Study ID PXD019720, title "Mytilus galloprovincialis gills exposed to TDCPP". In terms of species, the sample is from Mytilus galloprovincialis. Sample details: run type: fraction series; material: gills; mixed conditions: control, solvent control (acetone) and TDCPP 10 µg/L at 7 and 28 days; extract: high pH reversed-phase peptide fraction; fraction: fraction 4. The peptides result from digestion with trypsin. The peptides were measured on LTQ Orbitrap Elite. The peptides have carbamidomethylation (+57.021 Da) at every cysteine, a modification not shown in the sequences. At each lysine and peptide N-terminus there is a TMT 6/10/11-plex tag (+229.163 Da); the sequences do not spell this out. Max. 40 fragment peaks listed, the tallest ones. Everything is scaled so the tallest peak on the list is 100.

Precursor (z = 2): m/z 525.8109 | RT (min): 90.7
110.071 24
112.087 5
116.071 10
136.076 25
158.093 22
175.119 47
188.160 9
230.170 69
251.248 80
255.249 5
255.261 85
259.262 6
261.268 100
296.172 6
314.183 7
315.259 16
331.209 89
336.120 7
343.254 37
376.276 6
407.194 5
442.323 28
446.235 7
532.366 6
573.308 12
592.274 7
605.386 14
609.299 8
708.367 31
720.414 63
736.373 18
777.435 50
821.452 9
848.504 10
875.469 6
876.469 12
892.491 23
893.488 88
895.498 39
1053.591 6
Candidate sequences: {"LVYDGVR": "high"}
Precursor error: +0.0 ppm
Bond coverage: 6 of 6
Precursor neutral mass: 1049.607 Da
Order not shown by the fragments: none
Explained peaks: y(3) = 331.209, whole tag = 230.170, b(4) = 720.414, b(5) = 777.435, y(1) = 175.119, b(1) = 343.254, y(6) = 708.367, b(2) = 442.323, imm Y = 136.076, y(1)-NH3 = 158.093, a(1) = 315.259, b(3) = 605.386, y(5) = 609.299, int YDG = 336.120, y(4) = 446.235, y(3)-NH3 = 314.183, y(5)-NH3 = 592.274, imm R-NH3 = 112.087